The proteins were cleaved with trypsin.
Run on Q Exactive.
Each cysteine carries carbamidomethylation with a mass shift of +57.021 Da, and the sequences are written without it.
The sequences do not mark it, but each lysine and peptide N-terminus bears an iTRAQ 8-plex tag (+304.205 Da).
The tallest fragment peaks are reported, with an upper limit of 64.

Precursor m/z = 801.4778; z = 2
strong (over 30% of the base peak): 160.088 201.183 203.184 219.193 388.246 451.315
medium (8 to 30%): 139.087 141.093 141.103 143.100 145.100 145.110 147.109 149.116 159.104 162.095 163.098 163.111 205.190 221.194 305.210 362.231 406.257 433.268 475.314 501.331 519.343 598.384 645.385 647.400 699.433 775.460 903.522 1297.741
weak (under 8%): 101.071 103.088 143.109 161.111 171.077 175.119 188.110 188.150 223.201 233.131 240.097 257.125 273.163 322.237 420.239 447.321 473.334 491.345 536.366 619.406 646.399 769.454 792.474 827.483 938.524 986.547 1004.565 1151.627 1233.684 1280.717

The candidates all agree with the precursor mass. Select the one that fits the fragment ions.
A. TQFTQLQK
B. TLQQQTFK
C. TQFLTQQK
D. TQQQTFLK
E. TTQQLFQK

Choice B, TLQQQTFK.

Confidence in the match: near certain, 99%
Peak labels: 451.315 [y1+] | 598.384 [y2+] | 699.433 [y3+] | 827.483 [y4+] | 406.257 [b1+] | 519.343 [b2+] | 647.400 [b3+] | 775.460 [b4+] | 903.522 [b5+] | 1004.565 [b6+] | 1151.627 [b7+] | 938.524 [y5-NH3+] | 501.331 [b2-H2O+] | 986.547 [b6-H2O+] | 491.345 [a2+] | 619.406 [a3+] | 792.474 [prec-H2O++] | 101.071 [imm. Q] | 305.210 [whole tag]